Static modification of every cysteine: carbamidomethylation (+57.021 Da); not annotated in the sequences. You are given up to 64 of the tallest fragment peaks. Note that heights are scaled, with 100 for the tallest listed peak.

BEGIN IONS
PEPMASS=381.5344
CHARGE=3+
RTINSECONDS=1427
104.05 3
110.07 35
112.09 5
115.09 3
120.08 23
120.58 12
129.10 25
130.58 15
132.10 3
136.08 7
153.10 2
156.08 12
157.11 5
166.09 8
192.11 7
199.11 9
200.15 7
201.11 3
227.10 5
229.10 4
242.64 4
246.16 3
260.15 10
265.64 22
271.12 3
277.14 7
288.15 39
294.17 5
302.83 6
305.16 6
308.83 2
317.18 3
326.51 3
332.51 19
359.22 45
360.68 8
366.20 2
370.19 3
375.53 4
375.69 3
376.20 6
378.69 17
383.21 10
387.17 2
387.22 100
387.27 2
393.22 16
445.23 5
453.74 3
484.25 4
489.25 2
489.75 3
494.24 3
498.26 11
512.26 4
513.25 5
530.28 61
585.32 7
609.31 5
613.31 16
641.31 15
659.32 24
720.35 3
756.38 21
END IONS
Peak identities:
166.09  y1 +F
393.22  y3 +RA
530.28  y4 +H
265.64  y4++
659.32  y5 +E
756.38  y6 +P
378.69  y6++
288.15  b2 +RM
387.22  b3 +V
242.64  b4++ +P
613.31  b5 +E
375.69  b6++ +H
453.74  b7++ +R
489.25  b8++ +A
376.20  y3-NH3
513.25  y4-NH3
641.31  y5-H2O
271.12  b2-NH3
370.19  b3-NH3
445.23  b7-NH3++
260.15  a2
359.22  a3
585.32  a5
375.53  precursor-H2O+++
199.11  internal PE-CO
227.10  internal PE
294.17  internal HR
494.24  internal EHRA
104.05  M immonium
110.07  H immonium
112.09  R-NH3 immonium
120.08  F immonium
Best candidate: RMVPEHRAF (prob. 99%)
Elemental formula: C50H79N17O12S | Calculated mass: 1141.5815 Da | Bond coverage: 7 of 8 | Source protein: Zinc finger FYVE domain-containing protein 21 (ZFYVE21, Q9BQ24) | Position in protein: 22-30 | Protein's organism: Homo sapiens | Observed mass: 1141.581 Da | Order taken from the database: R1-M2

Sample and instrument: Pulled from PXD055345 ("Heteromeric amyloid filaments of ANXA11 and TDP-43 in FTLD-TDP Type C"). The sample was obtained from Homo sapiens. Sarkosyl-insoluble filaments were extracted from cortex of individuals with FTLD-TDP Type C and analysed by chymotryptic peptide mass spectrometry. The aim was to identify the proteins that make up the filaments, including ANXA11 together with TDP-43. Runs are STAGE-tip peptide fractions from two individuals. Sample details: material: prefrontal cortex, sarkosyl-insoluble filament extract; clinical group: FTLD-TDP type C; extract: sarkosyl-insoluble, chymotrypsin digest; fraction: 4. Peptides were produced with chymotrypsin as the protease. How were the spectra acquired? On Q Exactive Plus, using HCD.